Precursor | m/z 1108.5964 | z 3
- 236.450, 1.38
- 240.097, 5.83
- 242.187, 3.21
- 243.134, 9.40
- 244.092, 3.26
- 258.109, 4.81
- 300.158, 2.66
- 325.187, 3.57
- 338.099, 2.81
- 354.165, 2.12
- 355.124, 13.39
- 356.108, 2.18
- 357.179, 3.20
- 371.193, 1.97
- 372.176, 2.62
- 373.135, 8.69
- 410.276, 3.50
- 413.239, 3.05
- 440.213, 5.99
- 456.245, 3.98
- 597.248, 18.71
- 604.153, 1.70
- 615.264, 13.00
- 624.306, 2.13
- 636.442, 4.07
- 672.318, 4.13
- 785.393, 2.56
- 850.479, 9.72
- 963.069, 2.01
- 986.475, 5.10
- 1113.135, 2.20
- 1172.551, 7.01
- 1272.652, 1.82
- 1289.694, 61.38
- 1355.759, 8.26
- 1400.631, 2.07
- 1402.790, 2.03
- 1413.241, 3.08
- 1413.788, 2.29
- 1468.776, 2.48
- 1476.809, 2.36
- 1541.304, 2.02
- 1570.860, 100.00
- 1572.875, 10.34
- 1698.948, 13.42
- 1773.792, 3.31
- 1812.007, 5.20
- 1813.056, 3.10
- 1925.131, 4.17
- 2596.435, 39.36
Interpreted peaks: y5 at 624.306, y7 +LI at 850.479, y11 at 1289.694, y12 +I at 1402.790, y14 +PA at 1570.860, y15 +K at 1698.948, y17 +II at 1925.131, y17++ at 963.069, y24 at 2596.435, y27++ +QDI at 1476.809, y28++ +E at 1541.304, b2 +EI at 243.134, b3 +E at 372.176, b5 +QD at 615.264, y11-NH3 at 1272.652, b3-H2O at 354.165, b5-H2O at 597.248, int(EQ-H2O) at 240.097, int(IK) at 242.187, int(QD) at 244.092, int(EQ) at 258.109, int(DAI) at 300.158, int(IPN) at 325.187, int(EQD-H2O) at 355.124, int(QDI) at 357.179, int(IEQ) at 371.193, int(EQD) at 373.135, int(IKPA) at 410.276, int(DAII) at 413.239, int(PNLD) at 440.213, int(NLDL) at 456.245
Best match: EIEQDISEGVDAIIIKPAIPNLDLIYQASR (90%)
Mods: none | Elemental formula: C148H243N37O49 | Intensity explained: 83% | Bonds covered: 11 of 29 | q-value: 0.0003 | From protein: Delta-aminolevulinic acid dehydratase (hemB21, A0A060HM47) | Protein positions: 244-273 | Protein's organism: Nitrososphaera viennensis | Residues whose order the peaks leave open: E1-I2, Q4-D5, S7-I13, P17-A18, P20-D23, Y26-R30

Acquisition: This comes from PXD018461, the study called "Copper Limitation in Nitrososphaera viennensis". Species of origin: Nitrososphaera viennensis EN76. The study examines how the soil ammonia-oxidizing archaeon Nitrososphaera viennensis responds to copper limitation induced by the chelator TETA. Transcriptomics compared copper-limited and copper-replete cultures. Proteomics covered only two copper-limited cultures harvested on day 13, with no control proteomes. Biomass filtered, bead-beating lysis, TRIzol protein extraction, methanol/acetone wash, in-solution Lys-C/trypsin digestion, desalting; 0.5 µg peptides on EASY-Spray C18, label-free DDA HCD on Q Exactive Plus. Sample conditions: strain: EN76; material: cells; treatment: copper limitation (TETA chelator); time: 13 days; extract: TRIzol protein extract. Cleaved with trypsin. MS/MS acquired on Q Exactive Plus. Note that fragments of known charge are reported as if singly charged.